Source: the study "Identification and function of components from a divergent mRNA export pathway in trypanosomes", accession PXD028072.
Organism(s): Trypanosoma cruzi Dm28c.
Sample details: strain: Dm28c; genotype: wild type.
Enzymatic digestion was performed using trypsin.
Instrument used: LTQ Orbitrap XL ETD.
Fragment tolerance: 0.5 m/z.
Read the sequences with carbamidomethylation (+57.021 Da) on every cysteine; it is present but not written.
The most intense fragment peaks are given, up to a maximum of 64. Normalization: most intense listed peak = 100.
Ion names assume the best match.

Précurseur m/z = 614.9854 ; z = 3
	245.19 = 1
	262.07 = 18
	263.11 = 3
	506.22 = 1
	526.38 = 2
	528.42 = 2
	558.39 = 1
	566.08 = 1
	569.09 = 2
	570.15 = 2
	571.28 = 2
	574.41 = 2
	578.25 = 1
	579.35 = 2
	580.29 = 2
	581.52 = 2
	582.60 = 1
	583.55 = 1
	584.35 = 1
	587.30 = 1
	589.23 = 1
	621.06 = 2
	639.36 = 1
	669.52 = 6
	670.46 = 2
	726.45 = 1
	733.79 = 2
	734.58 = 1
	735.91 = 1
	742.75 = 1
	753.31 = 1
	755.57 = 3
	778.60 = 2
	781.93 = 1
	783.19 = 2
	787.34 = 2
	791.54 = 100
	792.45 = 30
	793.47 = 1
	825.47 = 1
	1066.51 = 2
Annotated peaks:
m/z 262.07: y2
m/z 787.34: y13++
m/z 669.52: b11++
m/z 791.54: b13++
Best hit: LRQQLGQLERDEDSR - high
PTMs: none; Calculated mass: 1841.9344 Da; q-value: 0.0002; From protein: Flagellar attachment zone protein 1 conserved domain-containing protein (TCDM_05004, V5AZQ0); Location: 867-881; Protein's organism: Trypanosoma cruzi; Precursor neutral mass: 1841.934 Da; Order not shown by the fragments: L1-R2, Q3-D11, E12-D13, S14-R15